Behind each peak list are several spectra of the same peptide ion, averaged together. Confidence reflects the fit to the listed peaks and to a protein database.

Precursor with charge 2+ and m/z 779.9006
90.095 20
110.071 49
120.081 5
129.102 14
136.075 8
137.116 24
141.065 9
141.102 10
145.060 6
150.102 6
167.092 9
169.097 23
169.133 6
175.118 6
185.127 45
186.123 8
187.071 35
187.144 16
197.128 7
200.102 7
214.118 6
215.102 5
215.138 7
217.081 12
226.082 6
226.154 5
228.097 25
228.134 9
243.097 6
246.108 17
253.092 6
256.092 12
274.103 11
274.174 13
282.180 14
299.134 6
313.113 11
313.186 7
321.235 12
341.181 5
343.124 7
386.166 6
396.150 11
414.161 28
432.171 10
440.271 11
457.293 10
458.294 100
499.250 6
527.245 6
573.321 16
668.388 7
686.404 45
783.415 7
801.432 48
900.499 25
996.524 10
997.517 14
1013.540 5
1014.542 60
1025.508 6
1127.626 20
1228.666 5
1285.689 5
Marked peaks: 185.127 [y1], 321.235 [y2], 458.294 [y3], 573.321 [y4], 686.404 [y5], 801.432 [y6], 900.499 [y7], 1014.542 [y8], 1127.626 [y9], 1228.666 [y10], 1285.689 [y11], 187.071 [b2], 274.103 [b3], 432.171 [b5], 668.388 [y5-18], 783.415 [y6-18], 996.524 [y8-18], 997.517 [y8-17], 256.092 [b3-18], 313.113 [b4-18], 414.161 [b5-18], 527.245 [b6-18], 246.108 [a3], 145.060 [int(SG)], 186.123 [int(NV-28)], 187.144 [int(TI-28)], 197.128 [int(TI-18)], 214.118 [int(NV)], 215.102 [int(VD)], 215.138 [int(TI)], 228.134 [int(IN)], 253.092 [int(DH)], 274.174 [int(HK[Label:13C(6)15N(2)])], 110.071 [H immonium]
Ranked matches:
1. DASGTINVDIDHK[Label:13C(6)15N(2)]R[Label:13C(6)15N(4)] (99%)
PTMs: a heavy SILAC label on K13 and a heavy SILAC label on R14 | Chemical formula: C51[13C]12H105N15[15N]6O24 | Matched intensity: 70% | From protein: Protein YgiW (ygiW, P0ADU5) | Location: 80-93 | Residues the ladder does not order: D1-A2

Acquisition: Sample organism: Escherichia coli. The technique used to fragment the peptides was HCD.